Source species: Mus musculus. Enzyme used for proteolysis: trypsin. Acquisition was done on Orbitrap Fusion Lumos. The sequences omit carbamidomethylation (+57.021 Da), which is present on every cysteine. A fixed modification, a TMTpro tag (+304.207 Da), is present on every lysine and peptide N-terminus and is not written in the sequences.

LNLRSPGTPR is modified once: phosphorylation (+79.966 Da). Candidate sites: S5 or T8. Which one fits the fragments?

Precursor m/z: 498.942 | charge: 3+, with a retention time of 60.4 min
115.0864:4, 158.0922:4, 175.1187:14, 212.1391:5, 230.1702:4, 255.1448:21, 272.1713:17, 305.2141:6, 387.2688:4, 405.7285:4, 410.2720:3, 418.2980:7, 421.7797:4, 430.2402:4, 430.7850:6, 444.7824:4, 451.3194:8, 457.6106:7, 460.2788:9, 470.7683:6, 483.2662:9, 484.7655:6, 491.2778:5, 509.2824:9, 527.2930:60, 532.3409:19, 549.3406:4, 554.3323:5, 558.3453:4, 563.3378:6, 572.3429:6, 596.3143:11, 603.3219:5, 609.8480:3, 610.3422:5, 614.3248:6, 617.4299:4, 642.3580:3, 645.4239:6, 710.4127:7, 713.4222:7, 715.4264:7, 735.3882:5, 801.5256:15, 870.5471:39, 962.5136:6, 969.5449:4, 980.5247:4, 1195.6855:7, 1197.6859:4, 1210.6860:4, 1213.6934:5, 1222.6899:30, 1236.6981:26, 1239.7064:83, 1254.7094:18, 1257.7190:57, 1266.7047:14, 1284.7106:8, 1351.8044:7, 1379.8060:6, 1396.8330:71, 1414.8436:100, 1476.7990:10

It is on S5, making the peptide LNLRS(ph)PGTPR. S5 accounts for y_4 at 430.2402, b_5(2+) at 484.7655 and y_5 at 527.2930, which T8 cannot do.

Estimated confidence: high
Annotated peaks: y_1-NH3 158.0922; y_1 175.1187; y_2-NH3 255.1448; y_2 272.1713; intact tag 305.2141; b_1 418.2980; y_4 430.2402; b_5(2+) 484.7655; y_5-H2O 509.2824; y_5 527.2930; b_2 532.3409; b_8-H3PO4(2+) 563.3378; y_6-H3PO4 596.3143; b_8-H2O(2+) 603.3219; a_3 617.4299; b_3 645.4239; b_4 801.5256; b_5-H3PO4 870.5471